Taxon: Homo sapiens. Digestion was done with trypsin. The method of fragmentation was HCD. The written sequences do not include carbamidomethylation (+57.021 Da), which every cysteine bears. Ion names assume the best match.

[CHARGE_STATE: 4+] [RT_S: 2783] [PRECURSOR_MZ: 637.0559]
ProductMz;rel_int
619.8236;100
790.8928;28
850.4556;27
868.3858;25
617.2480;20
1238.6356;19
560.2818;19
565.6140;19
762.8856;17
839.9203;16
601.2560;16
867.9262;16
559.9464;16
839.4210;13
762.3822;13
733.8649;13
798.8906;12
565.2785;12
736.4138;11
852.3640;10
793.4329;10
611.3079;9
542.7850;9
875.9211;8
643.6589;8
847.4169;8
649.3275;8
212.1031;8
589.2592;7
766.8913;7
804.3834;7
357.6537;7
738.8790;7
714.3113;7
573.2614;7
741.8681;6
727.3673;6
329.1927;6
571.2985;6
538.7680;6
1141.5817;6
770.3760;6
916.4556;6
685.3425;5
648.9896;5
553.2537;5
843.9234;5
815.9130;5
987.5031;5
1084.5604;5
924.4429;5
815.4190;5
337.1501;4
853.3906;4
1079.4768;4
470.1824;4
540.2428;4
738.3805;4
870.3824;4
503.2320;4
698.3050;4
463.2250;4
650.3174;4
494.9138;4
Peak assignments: 329.1927 -> y3 | 736.4138 -> y8 | 793.4329 -> y9 | 850.4556 -> y10 | 987.5031 -> y11 | 1084.5604 -> y12 | 542.7850 -> y12++ | 1141.5817 -> y13 | 571.2985 -> y13++ | 1238.6356 -> y14 | 619.8236 -> y14++ | 685.3425 -> y15++ | 733.8649 -> y16++ | 762.3822 -> y17++ | 790.8928 -> y18++ | 839.4210 -> y19++ | 559.9464 -> y19+++ | 867.9262 -> y20++ | 916.4556 -> y21++ | 611.3079 -> y21+++ | 643.6589 -> y22+++ | 470.1824 -> b4 | 617.2480 -> b5 | 714.3113 -> b6 | 357.6537 -> b6++ | 868.3858 -> b8 | 1079.4768 -> b11 | 540.2428 -> b11++ | 553.2537 -> b5-CH4SO | 804.3834 -> b8-CH4SO | 589.2592 -> a5 | 212.1031 -> internal GPG | 560.2818 -> y19+++ isotope | 762.8856 -> y17++ isotope | 839.9203 -> y19++ isotope
Putative IDs:
#1 GM[+15.9949]QHFPPGPGGPMPGPHGGPGGPVGPR: confident
Modified residues: oxidation on M2; Error: +1.6 ppm; Bond coverage: 17 of 26; Source protein: Serine/threonine-protein phosphatase 1 regulatory subunit 10 (PPP1R10, Q96QC0); Residues: 639-665